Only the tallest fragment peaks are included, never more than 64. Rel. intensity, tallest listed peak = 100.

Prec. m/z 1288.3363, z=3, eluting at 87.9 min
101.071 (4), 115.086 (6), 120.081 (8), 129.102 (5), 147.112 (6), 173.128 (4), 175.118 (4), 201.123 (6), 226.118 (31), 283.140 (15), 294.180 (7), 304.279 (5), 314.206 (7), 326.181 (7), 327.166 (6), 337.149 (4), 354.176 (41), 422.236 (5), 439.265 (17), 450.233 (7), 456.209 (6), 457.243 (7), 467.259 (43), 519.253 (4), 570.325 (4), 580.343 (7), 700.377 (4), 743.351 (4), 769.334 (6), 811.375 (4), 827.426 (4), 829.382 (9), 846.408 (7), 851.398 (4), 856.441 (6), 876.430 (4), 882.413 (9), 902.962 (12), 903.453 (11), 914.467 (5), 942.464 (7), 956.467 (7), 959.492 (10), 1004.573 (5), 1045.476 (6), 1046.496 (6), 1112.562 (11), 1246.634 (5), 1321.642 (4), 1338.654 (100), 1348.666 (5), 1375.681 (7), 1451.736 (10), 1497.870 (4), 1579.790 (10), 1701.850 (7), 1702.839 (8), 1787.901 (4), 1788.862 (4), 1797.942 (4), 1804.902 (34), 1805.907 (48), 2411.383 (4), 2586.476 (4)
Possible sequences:
  GIFNSNGGVLSSIETGVSIIIPQGAIPEGVEQEIYFK	fairly high, 90%
Formula: C175H276N42O56 | Theoretical neutral mass: 3862.0040 Da | Explained intensity: 73% | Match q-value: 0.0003 | Source protein: Tight junction protein 1 (TJP1, Q07157) | Location: 1638-1674 | Species: Homo sapiens | Neutral mass: 3861.987 Da
Fragment assignments:
101.071 4 Q immonium
115.086 6 unassigned
120.081 8 F immonium
129.102 5 y1-18
147.112 6 y1
173.128 4 int. LS-28
175.118 4 unassigned
201.123 6 int. LS
226.118 31 int. PQ
283.140 15 int. PQG
294.180 7 y2
304.279 5 unassigned
314.206 7 int. SII
326.181 7 unassigned
327.166 6 unassigned
337.149 4 unassigned
354.176 41 int. PQGA
422.236 5 unassigned
439.265 17 unassigned
450.233 7 unassigned
456.209 6 unassigned
457.243 7 y3
467.259 43 int. PQGAI
519.253 4 b5
570.325 4 y4
580.343 7 unassigned
700.377 4 unassigned
743.351 4 unassigned
769.334 6 unassigned
811.375 4 unassigned
827.426 4 y6
829.382 9 b9-17
846.408 7 b9
851.398 4 unassigned
856.441 6 unassigned
876.430 4 unassigned
882.413 9 unassigned
902.962 12 y16(2+)
903.453 11 unassigned
914.467 5 unassigned
942.464 7 b10-17
956.467 7 y7
959.492 10 b10
1004.573 5 unassigned
1045.476 6 unassigned
1046.496 6 unassigned
1112.562 11 y9
1246.634 5 b13
1321.642 4 unassigned
1338.654 100 y11
1348.666 5 unassigned
1375.681 7 b14
1451.736 10 y12
1497.870 4 unassigned
1579.790 10 y14
1701.850 7 b18-18
1702.839 8 b18-18 13C
1787.901 4 unassigned
1788.862 4 unassigned
1797.942 4 unassigned
1804.902 34 y16
1805.907 48 y16 13C
2411.383 4 unassigned
2586.476 4 unassigned

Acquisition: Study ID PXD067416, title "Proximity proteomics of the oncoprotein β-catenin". Sampled organism(s): Homo sapiens. Protease: trypsin. Spectra were acquired by HCD fragmentation; the instrument was LTQ Orbitrap Velos.